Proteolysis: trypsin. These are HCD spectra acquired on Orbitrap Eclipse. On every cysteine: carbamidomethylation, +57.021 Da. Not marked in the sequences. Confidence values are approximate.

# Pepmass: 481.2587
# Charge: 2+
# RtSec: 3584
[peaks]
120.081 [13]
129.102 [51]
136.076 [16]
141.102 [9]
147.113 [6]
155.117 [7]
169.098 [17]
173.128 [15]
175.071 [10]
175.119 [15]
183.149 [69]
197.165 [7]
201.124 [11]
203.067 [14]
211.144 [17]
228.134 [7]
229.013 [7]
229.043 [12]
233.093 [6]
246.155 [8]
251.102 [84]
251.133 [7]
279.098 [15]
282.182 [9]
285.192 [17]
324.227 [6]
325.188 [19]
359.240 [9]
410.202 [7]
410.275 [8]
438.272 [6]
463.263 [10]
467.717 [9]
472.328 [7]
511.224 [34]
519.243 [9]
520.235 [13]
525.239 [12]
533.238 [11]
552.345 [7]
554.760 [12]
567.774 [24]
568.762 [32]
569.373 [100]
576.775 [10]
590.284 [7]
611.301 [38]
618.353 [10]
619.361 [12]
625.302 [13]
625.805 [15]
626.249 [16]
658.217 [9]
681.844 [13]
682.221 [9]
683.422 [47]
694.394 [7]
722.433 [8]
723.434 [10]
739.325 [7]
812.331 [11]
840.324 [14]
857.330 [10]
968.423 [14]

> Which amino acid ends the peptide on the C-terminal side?
Arginine (R)

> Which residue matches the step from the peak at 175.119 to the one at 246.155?
Gap: 71.036 | Match: alanine (A) | Residue mass: 71.037

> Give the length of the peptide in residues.
It has 8 residues.

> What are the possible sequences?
{"DYNPLLAR": "very high, 99%"}

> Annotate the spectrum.
175.119 y1, 246.155 y2, 359.240 y3, 472.328 y4, 569.373 y5, 285.192 y5(2+), 683.422 y6, 279.098 b2, 552.345 y5-NH3, 251.102 a2, 324.227 int PLL, 325.188 int NPL, 438.272 int NPLL, 136.076 immonium Y